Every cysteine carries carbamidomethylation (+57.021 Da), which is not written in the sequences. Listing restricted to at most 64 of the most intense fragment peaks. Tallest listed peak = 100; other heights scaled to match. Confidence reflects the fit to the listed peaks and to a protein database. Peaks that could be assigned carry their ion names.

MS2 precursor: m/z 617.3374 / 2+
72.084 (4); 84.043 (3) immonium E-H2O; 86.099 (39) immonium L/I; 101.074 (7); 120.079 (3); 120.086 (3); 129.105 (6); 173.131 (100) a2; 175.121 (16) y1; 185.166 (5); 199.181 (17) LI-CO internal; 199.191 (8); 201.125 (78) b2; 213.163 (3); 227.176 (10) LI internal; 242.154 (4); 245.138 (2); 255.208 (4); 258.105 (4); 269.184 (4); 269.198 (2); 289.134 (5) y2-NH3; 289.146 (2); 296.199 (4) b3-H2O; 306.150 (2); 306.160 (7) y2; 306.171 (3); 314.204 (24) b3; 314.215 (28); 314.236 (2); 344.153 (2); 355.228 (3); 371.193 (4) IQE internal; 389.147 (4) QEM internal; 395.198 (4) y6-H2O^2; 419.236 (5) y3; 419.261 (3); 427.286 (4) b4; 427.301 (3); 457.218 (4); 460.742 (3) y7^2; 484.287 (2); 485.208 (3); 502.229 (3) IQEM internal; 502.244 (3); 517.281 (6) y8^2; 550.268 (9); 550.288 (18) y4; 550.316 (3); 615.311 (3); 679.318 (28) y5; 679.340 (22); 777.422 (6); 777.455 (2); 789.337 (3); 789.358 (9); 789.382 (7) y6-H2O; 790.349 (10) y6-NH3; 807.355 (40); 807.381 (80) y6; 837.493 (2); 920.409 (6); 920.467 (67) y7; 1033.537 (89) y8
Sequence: TVLIQEMIMR
Match confidence: 0.99
Mass error: -1.5 ppm; Bonds covered: 8 of 9; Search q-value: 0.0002; Order not fixed by the main ion series: T1-V2

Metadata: The material is from Streptomyces globisporus. Mycelium sonicated in ammonium bicarbonate, TCA/acetone precipitation, DTT reduction, iodoacetamide alkylation, trypsin/LysC digestion; microflow C18 LC (90 min gradient) on a TripleTOF 5600, positive ESI, data-dependent acquisition. Sample details: material: mycelium; setting: rhizosphere isolate of wild medicinal plants; medium: ISP-4 broth; time: 3 days growth; extract: intracellular proteins, tryptic digest. The protease used was trypsin. MS/MS acquired on TripleTOF 5600.